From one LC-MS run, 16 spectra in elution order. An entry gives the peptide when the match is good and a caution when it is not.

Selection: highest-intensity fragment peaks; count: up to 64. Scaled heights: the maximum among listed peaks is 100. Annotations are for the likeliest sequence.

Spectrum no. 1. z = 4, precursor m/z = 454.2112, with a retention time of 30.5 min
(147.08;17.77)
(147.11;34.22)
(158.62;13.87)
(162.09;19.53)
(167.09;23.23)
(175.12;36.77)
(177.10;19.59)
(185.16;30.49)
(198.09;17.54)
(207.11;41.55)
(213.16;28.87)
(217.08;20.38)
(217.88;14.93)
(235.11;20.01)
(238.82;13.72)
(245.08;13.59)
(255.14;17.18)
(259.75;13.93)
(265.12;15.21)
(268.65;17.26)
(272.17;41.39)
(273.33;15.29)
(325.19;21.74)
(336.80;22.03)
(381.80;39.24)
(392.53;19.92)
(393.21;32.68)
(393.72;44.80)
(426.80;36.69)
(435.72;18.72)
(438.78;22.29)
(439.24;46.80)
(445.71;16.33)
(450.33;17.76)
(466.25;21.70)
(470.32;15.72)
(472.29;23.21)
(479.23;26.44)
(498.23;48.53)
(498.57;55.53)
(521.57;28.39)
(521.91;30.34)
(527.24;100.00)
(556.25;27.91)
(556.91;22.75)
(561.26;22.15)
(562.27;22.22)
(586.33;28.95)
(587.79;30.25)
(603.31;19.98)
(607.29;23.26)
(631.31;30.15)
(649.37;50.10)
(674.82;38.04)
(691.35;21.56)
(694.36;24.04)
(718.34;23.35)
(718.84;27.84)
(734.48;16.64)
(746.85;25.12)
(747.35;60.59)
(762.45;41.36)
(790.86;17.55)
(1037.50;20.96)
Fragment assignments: [(175.12, "y1+"), (272.17, "y2+"), (472.29, "y4+"), (586.33, "y5+"), (1037.50, "y8+"), (587.79, "y9++"), (631.31, "y10++"), (674.82, "y11++"), (718.34, "y12++"), (479.23, "y12+++"), (746.85, "y13++"), (498.23, "y13+++"), (527.24, "y14+++"), (556.25, "y15+++"), (235.11, "b2+"), (255.14, "y2-NH3+"), (207.11, "a2+"), (498.57, "y13+++ isotope"), (718.84, "y12++ isotope")]
Best hit: FSSGSSSHQEH[+57.0215]NSLPR, about even; or FSSGSSSH[+57.0215]QEHNSLPR, less likely; or FSSGSSSHQE[+57.0215]HNSLPR, less likely
The peaks do not settle the modification site.

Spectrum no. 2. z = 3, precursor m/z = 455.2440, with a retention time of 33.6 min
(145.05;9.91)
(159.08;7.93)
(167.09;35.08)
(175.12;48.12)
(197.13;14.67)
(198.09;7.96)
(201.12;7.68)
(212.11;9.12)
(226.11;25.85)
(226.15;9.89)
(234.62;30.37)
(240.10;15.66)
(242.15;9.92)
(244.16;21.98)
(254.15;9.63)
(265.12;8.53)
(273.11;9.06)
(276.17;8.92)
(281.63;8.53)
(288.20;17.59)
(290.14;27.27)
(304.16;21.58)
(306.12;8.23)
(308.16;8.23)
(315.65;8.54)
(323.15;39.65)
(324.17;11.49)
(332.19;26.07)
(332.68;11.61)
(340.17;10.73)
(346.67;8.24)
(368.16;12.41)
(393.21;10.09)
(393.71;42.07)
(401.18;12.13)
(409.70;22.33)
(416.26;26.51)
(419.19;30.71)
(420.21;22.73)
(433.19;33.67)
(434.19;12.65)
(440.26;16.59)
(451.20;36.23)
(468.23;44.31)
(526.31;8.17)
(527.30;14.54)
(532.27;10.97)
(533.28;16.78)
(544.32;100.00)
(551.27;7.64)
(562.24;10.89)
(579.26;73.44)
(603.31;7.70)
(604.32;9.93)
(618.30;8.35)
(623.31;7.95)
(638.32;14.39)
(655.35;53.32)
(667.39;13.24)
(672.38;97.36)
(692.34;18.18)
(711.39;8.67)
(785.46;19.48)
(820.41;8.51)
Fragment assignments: [(175.12, "y1+"), (288.20, "y2+"), (416.26, "y3+"), (544.32, "y4+"), (672.38, "y5+"), (785.46, "y6+"), (323.15, "b2+"), (451.20, "b3+"), (226.11, "b3++"), (579.26, "b4+"), (290.14, "b4++"), (692.34, "b5+"), (346.67, "b5++"), (820.41, "b6+"), (526.31, "y4-H2O+"), (527.30, "y4-NH3+"), (655.35, "y5-NH3+"), (306.12, "b2-NH3+"), (433.19, "b3-H2O+"), (562.24, "b4-NH3+"), (281.63, "b4-NH3++"), (167.09, "a1+"), (551.27, "a4+"), (242.15, "internal-QL")]
Best hit: [+57.0215]-HQQQLQQQLR, about even; or H[+57.0215]QQQLQQQLR, less likely
The peaks do not settle the modification site.

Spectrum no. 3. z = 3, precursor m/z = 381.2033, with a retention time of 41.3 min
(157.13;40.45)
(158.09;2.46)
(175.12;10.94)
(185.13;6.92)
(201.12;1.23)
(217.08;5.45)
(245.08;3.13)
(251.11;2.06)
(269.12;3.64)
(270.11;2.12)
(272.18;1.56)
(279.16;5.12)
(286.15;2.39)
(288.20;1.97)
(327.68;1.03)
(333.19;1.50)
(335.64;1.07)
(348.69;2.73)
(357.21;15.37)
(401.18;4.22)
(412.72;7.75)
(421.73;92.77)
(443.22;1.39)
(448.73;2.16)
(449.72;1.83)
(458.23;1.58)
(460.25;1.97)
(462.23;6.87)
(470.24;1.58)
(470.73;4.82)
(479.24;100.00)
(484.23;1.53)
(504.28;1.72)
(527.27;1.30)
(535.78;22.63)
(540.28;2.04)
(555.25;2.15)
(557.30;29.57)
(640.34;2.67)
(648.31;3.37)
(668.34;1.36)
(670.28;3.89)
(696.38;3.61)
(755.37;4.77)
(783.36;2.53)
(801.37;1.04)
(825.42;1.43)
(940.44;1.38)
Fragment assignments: [(175.12, "y1+"), (288.20, "y2+"), (460.25, "y3+"), (557.30, "y4+"), (279.16, "y4++"), (357.21, "y5++"), (421.73, "y6++"), (479.24, "y7++"), (535.78, "y8++"), (185.13, "b2+"), (158.09, "y1-NH3+"), (443.22, "y3-NH3+"), (540.28, "y4-NH3+"), (696.38, "y5-NH3+"), (348.69, "y5-NH3++"), (825.42, "y6-NH3+"), (412.72, "y6-H2O++"), (940.44, "y7-NH3+"), (470.24, "y7-H2O++"), (470.73, "y7-NH3++"), (527.27, "y8-NH3++"), (157.13, "a2+"), (217.08, "internal-DE-CO"), (245.08, "internal-DE"), (270.11, "internal-PD[+57.0215]"), (286.15, "internal-ER"), (401.18, "internal-DER"), (555.25, "internal-ERPD[+57.0215]")]
Best hit: ALDERPD[+57.0215]IR, highly likely

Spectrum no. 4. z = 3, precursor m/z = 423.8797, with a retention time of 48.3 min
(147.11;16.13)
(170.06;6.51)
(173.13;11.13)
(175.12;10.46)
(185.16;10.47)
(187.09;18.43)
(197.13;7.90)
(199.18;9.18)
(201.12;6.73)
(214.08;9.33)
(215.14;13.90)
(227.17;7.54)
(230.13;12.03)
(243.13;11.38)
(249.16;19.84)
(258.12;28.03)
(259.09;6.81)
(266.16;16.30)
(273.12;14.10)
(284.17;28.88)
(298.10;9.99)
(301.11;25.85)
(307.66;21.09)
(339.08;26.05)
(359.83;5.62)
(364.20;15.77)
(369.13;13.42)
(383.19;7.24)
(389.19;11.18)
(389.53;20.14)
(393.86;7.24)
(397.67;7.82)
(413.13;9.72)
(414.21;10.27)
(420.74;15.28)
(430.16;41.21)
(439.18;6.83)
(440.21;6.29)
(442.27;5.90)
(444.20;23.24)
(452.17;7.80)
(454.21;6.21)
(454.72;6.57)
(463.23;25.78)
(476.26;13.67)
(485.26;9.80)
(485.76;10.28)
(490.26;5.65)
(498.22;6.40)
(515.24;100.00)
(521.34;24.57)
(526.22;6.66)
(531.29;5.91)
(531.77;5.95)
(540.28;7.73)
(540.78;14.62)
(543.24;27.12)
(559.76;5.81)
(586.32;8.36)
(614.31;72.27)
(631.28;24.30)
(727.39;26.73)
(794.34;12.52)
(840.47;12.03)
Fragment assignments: [(147.11, "y1+"), (284.17, "y2+"), (444.20, "y3+"), (515.24, "y4+"), (258.12, "y4++"), (614.31, "y5+"), (307.66, "y5++"), (727.39, "y6+"), (364.20, "y6++"), (840.47, "y7+"), (420.74, "y7++"), (485.26, "y8++"), (301.11, "b2+"), (430.16, "b3+"), (543.24, "b4+"), (266.16, "y2-H2O+"), (476.26, "y8-H2O++"), (540.78, "y9-H2O++"), (413.13, "b3-NH3+"), (526.22, "b4-NH3+"), (273.12, "a2+"), (199.18, "internal-LL-CO"), (215.14, "internal-EL-CO"), (227.17, "internal-LL"), (243.13, "internal-EL"), (259.09, "internal-EE"), (298.10, "internal-C[+57.0215]H"), (369.13, "internal-AC[+57.0215]H")]
Best hit: [+57.0215]-NEELLVAC[+57.0215]HK, more likely than not; or NE[+57.0215]ELLVAC[+57.0215]HK, less likely
The peaks do not settle the modification site.

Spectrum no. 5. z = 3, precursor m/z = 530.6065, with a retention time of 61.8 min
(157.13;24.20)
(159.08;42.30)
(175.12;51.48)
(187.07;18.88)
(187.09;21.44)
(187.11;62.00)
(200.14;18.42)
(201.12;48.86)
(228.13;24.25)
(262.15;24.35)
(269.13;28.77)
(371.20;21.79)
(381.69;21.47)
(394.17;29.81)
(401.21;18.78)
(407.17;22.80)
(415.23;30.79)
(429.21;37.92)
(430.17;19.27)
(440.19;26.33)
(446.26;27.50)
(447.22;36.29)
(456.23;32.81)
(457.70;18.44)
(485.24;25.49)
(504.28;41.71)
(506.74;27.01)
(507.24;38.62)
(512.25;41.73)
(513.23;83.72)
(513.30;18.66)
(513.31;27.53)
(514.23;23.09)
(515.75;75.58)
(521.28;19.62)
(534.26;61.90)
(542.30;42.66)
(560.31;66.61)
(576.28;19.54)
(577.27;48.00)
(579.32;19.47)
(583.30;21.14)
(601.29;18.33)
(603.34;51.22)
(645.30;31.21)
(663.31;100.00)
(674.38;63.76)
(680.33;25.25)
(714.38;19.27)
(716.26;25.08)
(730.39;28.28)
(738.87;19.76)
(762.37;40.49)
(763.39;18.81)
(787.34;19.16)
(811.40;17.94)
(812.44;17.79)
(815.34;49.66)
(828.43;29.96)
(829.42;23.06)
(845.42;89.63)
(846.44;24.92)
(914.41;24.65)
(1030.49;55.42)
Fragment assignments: [(371.20, "y3+"), (534.26, "y4+"), (663.31, "y5+"), (762.37, "y6+"), (381.69, "y6++"), (1030.49, "y9+"), (515.75, "y9++"), (738.87, "y13++"), (447.22, "b4+"), (560.31, "b5+"), (714.38, "b7+"), (828.43, "b8+"), (645.30, "y5-H2O+"), (506.74, "y9-H2O++"), (507.24, "y9-NH3++"), (429.21, "b4-H2O+"), (542.30, "b5-H2O+"), (811.40, "b8-NH3+"), (269.13, "internal-PGN"), (430.17, "internal-EYH")]
Best hit: LYTS[-18.0106]IPGNVEYHSK, about even; or LYT[-18.0106]SIPGNVEYHSK, about even
The peaks do not settle the modification site.

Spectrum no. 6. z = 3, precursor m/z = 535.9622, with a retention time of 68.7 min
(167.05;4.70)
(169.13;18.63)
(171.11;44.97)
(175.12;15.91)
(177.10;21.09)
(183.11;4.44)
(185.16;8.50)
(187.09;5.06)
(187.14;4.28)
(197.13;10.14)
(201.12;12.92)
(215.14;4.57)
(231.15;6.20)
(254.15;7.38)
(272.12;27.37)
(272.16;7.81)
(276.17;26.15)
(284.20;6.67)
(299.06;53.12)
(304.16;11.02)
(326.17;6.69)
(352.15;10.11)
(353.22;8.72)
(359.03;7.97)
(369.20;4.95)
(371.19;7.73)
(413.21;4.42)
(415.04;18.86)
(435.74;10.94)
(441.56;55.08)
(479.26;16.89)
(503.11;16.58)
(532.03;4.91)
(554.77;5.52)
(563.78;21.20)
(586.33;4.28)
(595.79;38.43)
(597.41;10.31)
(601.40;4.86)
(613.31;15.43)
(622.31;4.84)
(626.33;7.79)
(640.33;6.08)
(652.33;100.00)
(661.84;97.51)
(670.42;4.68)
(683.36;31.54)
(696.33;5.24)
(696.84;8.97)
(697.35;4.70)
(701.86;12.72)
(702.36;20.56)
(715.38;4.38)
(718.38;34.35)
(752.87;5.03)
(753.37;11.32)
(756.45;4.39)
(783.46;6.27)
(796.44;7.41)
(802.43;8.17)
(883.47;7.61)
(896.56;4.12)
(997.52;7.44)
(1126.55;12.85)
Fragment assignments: [(175.12, "y1+"), (369.20, "y2+"), (626.33, "y5+"), (683.36, "y6+"), (796.44, "y7+"), (883.47, "y8+"), (997.52, "y9+"), (1126.55, "y10+"), (563.78, "y10++"), (613.31, "y11++"), (661.84, "y12++"), (441.56, "y12+++"), (718.38, "y13++"), (479.26, "y13+++"), (171.11, "b2+"), (284.20, "b3+"), (554.77, "y10-H2O++"), (326.17, "internal-PVE"), (640.33, "internal-PVENSL")]
Best hit: AVLPVENSLGGSIH[+57.0215]R, highly likely

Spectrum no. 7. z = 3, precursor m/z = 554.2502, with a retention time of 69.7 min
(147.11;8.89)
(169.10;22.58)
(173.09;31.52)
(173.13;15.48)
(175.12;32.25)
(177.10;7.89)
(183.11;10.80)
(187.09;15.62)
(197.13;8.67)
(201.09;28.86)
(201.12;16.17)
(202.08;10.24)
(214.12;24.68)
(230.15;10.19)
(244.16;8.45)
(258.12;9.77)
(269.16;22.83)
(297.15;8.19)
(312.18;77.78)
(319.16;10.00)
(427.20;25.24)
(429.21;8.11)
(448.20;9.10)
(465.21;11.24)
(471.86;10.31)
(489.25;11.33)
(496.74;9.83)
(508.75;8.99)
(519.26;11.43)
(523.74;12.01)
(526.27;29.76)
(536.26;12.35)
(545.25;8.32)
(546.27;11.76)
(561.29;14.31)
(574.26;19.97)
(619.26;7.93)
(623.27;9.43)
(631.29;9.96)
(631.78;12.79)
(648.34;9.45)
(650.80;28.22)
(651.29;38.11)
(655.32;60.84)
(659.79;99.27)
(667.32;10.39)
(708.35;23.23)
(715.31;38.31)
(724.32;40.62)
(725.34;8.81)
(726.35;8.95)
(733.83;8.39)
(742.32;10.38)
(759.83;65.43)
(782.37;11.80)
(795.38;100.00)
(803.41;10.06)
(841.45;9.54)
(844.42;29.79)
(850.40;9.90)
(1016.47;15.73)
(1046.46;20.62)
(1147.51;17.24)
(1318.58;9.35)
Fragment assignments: [(175.12, "y1+"), (312.18, "y2+"), (427.20, "y3+"), (526.27, "y4+"), (655.32, "y5+"), (523.74, "y8++"), (1147.51, "y9+"), (574.26, "y9++"), (631.29, "y10++"), (1318.58, "y11+"), (659.79, "y11++"), (724.32, "y12++"), (759.83, "y13++"), (214.12, "b3+"), (319.16, "y5-H2O++"), (715.31, "y12-H2O++"), (173.09, "internal-AE-CO"), (201.09, "internal-AE"), (631.78, "y10++ isotope")]
Best hit: AAAEGNTD[-18.0106]FFEVDHR, highly likely

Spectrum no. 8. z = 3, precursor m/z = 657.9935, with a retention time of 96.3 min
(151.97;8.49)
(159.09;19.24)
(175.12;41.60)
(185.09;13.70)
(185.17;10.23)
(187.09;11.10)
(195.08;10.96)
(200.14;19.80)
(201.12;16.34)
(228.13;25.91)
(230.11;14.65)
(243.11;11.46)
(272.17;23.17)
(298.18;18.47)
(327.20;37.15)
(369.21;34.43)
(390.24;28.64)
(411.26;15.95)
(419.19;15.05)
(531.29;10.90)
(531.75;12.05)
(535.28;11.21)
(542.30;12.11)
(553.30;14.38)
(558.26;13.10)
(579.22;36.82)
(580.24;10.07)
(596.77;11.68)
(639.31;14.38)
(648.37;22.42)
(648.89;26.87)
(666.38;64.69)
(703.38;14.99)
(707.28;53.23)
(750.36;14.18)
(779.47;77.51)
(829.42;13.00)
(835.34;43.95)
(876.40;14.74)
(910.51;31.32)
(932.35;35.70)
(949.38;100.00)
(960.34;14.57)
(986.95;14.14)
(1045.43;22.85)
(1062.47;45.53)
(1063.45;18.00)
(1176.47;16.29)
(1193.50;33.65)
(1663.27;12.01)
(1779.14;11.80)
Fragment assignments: [(175.12, "y1+"), (419.19, "y3+"), (579.22, "y4+"), (707.28, "y5+"), (835.34, "y6+"), (949.38, "y7+"), (1062.47, "y8+"), (1193.50, "y9+"), (185.09, "b2+"), (298.18, "b3+"), (369.21, "b4+"), (553.30, "b6+"), (666.38, "b7+"), (779.47, "b8+"), (910.51, "b9+"), (932.35, "y7-NH3+"), (1045.43, "y8-NH3+"), (1176.47, "y9-NH3+"), (535.28, "b6-H2O+"), (648.37, "b7-H2O+"), (200.14, "internal-LN-CO"), (201.12, "internal-SL"), (228.13, "internal-LN"), (243.11, "internal-NQ"), (411.26, "internal-PSLL"), (542.30, "internal-PSLLM")]
Best hit: PSLAPSLLMLNQQC[+57.0215]EDR, almost certain

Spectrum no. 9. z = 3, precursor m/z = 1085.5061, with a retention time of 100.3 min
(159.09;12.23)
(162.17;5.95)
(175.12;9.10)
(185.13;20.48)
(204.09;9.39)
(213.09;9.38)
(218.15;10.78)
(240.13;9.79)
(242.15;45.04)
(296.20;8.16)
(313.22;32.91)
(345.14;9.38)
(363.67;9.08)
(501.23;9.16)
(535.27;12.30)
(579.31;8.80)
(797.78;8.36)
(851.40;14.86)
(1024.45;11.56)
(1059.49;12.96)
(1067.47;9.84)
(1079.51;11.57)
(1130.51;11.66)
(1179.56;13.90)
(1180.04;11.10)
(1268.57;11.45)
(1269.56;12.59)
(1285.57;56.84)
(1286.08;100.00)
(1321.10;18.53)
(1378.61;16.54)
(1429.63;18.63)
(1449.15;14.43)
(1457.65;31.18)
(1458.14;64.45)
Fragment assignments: [(218.15, "y2+"), (535.27, "y4+"), (1268.57, "y11+"), (1179.56, "y20++"), (1285.57, "y22++"), (1321.10, "y23++"), (1378.61, "y24++"), (1457.65, "y26++"), (185.13, "b2+"), (242.15, "b3+"), (1067.47, "y9-NH3+"), (1449.15, "y26-NH3++"), (1079.51, "prec-H2O+++"), (213.09, "internal-PD"), (345.14, "internal-GTDA"), (159.09, "Imm-W"), (1269.56, "y11+ isotope"), (1286.08, "y22++ isotope"), (1458.14, "y26++ isotope")]
Best hit: IAGVGTDAPDVEEENVFSRPSVGYDDMWAK, highly likely

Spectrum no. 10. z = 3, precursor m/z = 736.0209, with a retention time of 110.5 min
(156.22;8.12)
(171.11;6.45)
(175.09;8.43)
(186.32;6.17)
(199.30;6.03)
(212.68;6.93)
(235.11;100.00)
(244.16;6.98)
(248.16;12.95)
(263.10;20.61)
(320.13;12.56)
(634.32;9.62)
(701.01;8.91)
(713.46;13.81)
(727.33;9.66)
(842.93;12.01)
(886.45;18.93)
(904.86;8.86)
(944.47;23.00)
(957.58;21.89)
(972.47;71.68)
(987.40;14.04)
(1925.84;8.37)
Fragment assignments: [(248.16, "y2+"), (713.46, "y7+"), (957.58, "y9+"), (842.93, "y15++"), (886.45, "y16++"), (972.47, "y18++"), (263.10, "b2+"), (320.13, "b3+"), (235.11, "a2+"), (171.11, "internal-LG")]
Best hit: DFGDSGFDVH[+57.0215]DPFPVLGVTK, less likely

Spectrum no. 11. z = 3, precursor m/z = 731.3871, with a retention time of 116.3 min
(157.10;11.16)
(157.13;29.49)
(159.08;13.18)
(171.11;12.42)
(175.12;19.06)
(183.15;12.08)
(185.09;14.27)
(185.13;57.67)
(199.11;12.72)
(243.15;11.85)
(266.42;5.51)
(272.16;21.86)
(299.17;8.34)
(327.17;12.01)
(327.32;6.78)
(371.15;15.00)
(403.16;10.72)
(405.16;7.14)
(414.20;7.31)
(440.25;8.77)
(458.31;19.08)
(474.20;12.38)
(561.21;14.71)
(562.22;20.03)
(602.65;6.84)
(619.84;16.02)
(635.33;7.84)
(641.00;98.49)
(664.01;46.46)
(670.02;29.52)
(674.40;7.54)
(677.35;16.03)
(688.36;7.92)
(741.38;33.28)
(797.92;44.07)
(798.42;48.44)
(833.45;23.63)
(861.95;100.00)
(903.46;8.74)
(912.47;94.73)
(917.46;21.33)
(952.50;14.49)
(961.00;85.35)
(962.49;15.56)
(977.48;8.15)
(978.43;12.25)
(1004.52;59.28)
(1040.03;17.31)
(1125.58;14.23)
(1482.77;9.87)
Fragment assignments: [(175.12, "y1+"), (458.31, "y4+"), (1125.58, "y9+"), (619.84, "y10++"), (677.35, "y11++"), (741.38, "y12++"), (797.92, "y13++"), (833.45, "y14++"), (861.95, "y15++"), (912.47, "y16++"), (961.00, "y17++"), (641.00, "y17+++"), (1004.52, "y18++"), (670.02, "y18+++"), (1040.03, "y19++"), (185.13, "b2+"), (272.16, "b3+"), (917.46, "b17++"), (903.46, "y16-H2O++"), (157.13, "a2+"), (157.10, "internal-SP-CO"), (159.08, "internal-AS"), (171.11, "internal-PT-CO"), (185.09, "internal-SP"), (199.11, "internal-PT"), (327.17, "internal-PTGA"), (798.42, "y13++ isotope")]
Best hit: LASPTGALQDILH[+57.0215]MNDVLAR, about even; or LASPTGALQDILHM[+57.0215]NDVLAR, less likely; or LASPTGALQDILHMND[+57.0215]VLAR, less likely
The peaks do not settle the modification site.

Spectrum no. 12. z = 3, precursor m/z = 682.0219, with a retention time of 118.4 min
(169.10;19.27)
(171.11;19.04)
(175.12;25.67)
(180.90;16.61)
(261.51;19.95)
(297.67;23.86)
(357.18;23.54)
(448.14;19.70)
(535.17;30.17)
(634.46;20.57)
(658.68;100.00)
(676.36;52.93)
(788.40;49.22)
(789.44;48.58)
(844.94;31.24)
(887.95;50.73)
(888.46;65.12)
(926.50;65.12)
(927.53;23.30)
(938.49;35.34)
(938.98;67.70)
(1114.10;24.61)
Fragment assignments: [(175.12, "y1+"), (676.36, "y6+"), (789.44, "y7+"), (926.50, "y8+"), (887.95, "y15++"), (938.49, "y16++"), (169.10, "b2+"), (357.18, "b4+"), (888.46, "y15++ isotope"), (938.98, "y16++ isotope")]
Best hit: APTSLTDVFWHISDLSVR, highly likely

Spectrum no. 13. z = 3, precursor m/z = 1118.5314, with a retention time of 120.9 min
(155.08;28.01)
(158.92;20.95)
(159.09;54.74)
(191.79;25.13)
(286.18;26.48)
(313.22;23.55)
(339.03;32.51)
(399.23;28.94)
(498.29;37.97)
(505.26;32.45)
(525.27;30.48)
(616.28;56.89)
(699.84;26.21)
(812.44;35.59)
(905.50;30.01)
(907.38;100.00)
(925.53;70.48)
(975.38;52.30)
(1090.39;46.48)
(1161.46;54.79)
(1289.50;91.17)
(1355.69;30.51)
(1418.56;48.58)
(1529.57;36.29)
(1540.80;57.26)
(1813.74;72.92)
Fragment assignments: [(975.38, "y7+"), (1090.39, "y8+"), (1161.46, "y9+"), (1289.50, "y11+"), (1418.56, "y12+"), (1813.74, "y16+"), (907.38, "y16++"), (812.44, "b8+"), (925.53, "b9+"), (1540.80, "b14+"), (1529.57, "y13-NH3+"), (155.08, "internal-PG"), (498.29, "internal-PTSLV"), (525.27, "internal-PGIQE"), (616.28, "internal-PFGWQ"), (159.09, "Imm-W")]
Best hit: GKPTSLVELPFGWQPGIQEGAADWD[-18.0106]EDWDK, less likely; or GKPTSLVELPFGWQPGIQEGAADWDED[-18.0106]WDK, less likely; or GKPTSLVELPFGWQPGIQEGAADWDEDWD[-18.0106]K, less likely
The peaks do not settle the modification site.

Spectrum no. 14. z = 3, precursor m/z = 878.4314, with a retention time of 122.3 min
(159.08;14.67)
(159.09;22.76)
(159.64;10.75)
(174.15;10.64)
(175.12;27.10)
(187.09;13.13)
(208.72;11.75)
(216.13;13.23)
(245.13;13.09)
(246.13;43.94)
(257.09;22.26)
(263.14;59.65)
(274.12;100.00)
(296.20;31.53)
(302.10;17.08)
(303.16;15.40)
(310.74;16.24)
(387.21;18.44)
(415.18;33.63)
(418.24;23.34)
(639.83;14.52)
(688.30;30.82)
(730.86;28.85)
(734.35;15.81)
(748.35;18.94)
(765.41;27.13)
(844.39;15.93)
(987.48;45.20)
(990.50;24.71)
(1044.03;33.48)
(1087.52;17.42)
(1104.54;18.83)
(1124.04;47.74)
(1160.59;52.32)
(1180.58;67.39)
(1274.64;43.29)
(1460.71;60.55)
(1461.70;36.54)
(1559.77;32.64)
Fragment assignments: [(175.12, "y1+"), (418.24, "y3+"), (748.35, "y6+"), (1160.59, "y10+"), (1274.64, "y11+"), (1460.71, "y12+"), (730.86, "y12++"), (1559.77, "y13+"), (987.48, "y16++"), (1044.03, "y17++"), (1124.04, "y18++"), (1180.58, "y19++"), (274.12, "b2+"), (387.21, "b3+"), (246.13, "a2+"), (302.10, "internal-DE[+57.0215]"), (415.18, "internal-LDE[+57.0215]"), (159.09, "Imm-W")]
Best hit: IC[+57.0215]LC[+57.0215]LDE[+57.0215]IVWNGLLENTDKDR, about even; or IC[+57.0215]LC[+57.0215]LD[+57.0215]EIVWNGLLENTDKDR, less likely
The peaks do not settle the modification site.

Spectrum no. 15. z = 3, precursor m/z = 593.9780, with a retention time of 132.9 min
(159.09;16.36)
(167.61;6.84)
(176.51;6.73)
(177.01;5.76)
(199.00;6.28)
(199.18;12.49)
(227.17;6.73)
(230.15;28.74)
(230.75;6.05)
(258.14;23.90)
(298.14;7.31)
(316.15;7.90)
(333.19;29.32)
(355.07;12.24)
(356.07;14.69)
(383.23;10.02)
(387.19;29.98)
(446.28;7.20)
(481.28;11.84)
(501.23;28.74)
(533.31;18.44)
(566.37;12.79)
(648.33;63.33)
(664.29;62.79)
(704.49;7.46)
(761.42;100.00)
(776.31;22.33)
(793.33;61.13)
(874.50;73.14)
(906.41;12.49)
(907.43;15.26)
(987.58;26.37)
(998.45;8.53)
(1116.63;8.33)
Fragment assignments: [(333.19, "y2+"), (446.28, "y3+"), (533.31, "y4+"), (648.33, "y5+"), (761.42, "y6+"), (874.50, "y7+"), (987.58, "y8+"), (1116.63, "y9+"), (258.14, "b2+"), (387.19, "b3+"), (501.23, "b4+"), (664.29, "b5+"), (793.33, "b6+"), (316.15, "y5-NH3++"), (776.31, "b6-NH3+"), (230.15, "a2+"), (199.18, "internal-IL-CO"), (227.17, "internal-IL"), (159.09, "Imm-W")]
Best hit: [+57.0215]-SIENYEILLDSLWK, more likely than not

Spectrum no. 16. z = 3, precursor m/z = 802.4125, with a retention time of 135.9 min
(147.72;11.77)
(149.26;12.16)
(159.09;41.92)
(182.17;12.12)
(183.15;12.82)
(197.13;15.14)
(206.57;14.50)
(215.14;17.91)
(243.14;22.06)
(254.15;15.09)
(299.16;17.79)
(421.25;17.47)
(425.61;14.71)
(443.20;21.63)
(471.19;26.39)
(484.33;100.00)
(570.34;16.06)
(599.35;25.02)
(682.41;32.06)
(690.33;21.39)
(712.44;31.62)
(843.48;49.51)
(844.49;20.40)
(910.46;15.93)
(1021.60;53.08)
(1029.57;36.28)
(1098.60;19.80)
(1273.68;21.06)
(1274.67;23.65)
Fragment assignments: [(484.33, "y4+"), (599.35, "y5+"), (712.44, "y6+"), (843.48, "y7+"), (1029.57, "y8+"), (1273.68, "y10+"), (243.14, "b2+"), (215.14, "a2+"), (159.09, "Imm-W")]
Best hit: ELITLGEVDC[+57.0215]PFWMIDPIVR isolated at M+2, highly likely

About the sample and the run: The origin of the sample is Arabidopsis thaliana. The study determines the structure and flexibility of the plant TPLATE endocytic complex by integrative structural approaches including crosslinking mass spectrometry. Proteins were digested with trypsin.